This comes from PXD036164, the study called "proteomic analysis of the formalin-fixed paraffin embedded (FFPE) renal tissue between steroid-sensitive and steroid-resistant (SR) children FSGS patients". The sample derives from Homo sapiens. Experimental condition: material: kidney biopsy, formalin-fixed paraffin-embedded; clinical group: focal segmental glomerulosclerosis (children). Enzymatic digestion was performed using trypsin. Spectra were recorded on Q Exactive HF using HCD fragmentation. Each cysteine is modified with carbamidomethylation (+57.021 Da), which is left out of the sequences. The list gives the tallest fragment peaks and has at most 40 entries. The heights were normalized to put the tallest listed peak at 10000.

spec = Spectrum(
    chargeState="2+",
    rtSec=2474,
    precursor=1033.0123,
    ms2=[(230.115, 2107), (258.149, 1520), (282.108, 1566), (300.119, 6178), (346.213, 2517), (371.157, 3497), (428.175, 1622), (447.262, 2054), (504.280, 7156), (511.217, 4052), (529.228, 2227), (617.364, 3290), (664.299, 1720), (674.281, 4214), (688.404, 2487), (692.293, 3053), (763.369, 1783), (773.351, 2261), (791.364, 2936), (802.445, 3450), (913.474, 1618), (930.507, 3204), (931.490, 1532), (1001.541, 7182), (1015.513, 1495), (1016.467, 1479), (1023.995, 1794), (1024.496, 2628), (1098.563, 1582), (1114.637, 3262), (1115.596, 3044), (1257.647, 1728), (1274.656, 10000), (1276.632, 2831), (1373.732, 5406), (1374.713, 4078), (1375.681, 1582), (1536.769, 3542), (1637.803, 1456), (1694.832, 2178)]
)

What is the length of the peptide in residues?
Its length is 20 residues.

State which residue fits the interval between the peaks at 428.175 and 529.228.
The gap is 101.053, which matches threonine (T), residue mass 101.048.

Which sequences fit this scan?
PSDAGTYVCLAQNALGTAQK
ID confidence: 99%
Other candidates: none

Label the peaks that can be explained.
230.115 (AGT internal) | 258.149 (y(2)-NH3) | 282.108 (b(3)-H2O) | 300.119 (b(3)) | 346.213 (y(3)) | 371.157 (b(4)) | 428.175 (b(5)) | 447.262 (y(4)) | 504.280 (y(5)) | 511.217 (b(6)-H2O) | 529.228 (b(6)) | 617.364 (y(6)) | 664.299 (a(7)) | 674.281 (b(7)-H2O) | 688.404 (y(7)) | 692.293 (b(7)) | 763.369 (a(8)) | 773.351 (b(8)-H2O) | 791.364 (b(8)) | 802.445 (y(8)) | 913.474 (y(9)-NH3) | 930.507 (y(9)) | 1001.541 (y(10)) | 1023.995 (prec-H2O++) | 1024.496 (prec-NH3++) | 1114.637 (y(11)) | 1257.647 (y(12)-NH3) | 1274.656 (y(12)) | 1373.732 (y(13)) | 1536.769 (y(14)) | 1694.832 (y(16))